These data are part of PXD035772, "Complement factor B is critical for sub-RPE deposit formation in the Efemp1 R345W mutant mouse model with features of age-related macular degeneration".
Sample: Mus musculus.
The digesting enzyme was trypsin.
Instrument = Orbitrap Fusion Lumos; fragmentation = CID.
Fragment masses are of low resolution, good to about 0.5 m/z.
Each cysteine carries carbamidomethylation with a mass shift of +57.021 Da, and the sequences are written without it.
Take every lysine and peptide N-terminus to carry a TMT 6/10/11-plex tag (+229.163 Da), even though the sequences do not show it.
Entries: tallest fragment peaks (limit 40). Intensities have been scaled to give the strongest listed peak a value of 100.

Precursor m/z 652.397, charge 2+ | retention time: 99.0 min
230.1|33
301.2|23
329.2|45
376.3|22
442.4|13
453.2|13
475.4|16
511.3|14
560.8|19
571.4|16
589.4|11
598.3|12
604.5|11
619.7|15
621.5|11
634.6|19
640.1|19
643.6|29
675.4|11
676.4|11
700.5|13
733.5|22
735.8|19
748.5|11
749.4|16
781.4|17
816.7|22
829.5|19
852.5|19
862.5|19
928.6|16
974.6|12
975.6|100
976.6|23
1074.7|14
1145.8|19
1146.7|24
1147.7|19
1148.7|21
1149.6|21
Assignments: y6 = 975.6 | b1 = 329.2 | p-H2O(2+) = 643.6 | y6 isotope = 976.6 | a1 = 301.2 | y4 = 733.5 | y1 = 376.3 | y5 = 862.5 | b5 = 829.5 | b6 = 928.6 | b3 = 571.4 | y2 = 475.4 | b2 = 442.4 | b4 = 700.5 | y3 = 604.5
Suggested sequence: VLEEEVK
How sure: almost certain, 99%
PTMs: only the fixed ones
Molecular formula: C53[13C]8H104N10[15N]2O18
Explained intensity: 48%
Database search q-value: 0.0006
Organism: Mus musculus
Observed mass: 1302.779 Da